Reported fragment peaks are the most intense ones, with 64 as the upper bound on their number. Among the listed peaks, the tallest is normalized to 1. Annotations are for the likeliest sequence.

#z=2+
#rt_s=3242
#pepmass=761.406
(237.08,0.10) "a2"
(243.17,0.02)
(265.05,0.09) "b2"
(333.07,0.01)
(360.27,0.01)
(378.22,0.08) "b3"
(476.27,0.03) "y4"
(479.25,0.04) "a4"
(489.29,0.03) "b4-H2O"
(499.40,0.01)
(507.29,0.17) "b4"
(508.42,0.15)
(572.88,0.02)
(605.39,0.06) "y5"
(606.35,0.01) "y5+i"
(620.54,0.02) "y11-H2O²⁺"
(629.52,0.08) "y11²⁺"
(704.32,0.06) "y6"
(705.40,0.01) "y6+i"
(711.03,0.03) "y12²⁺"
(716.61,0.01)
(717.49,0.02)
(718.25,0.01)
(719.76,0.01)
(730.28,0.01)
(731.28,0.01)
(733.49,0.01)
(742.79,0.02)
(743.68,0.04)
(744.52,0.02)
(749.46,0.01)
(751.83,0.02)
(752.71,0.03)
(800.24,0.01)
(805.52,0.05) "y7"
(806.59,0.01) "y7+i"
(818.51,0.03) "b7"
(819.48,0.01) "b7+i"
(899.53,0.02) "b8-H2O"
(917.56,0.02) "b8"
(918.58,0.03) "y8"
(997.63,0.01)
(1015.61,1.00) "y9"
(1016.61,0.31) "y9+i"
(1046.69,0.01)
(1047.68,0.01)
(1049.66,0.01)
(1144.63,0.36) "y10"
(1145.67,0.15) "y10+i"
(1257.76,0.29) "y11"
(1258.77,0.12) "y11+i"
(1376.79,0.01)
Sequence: TYIEPLTVESLEK (99%)
PTMs: none; Cleavages seen: 9 of 12; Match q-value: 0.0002; Measured neutral mass: 1520.797 Da; Order taken from the database: S10-K13

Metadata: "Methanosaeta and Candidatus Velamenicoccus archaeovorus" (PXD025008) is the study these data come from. Digested with trypsin. Precursors were fragmented using CID; instrument: LTQ Orbitrap Velos. Expect fragment mass errors of up to 0.5 m/z.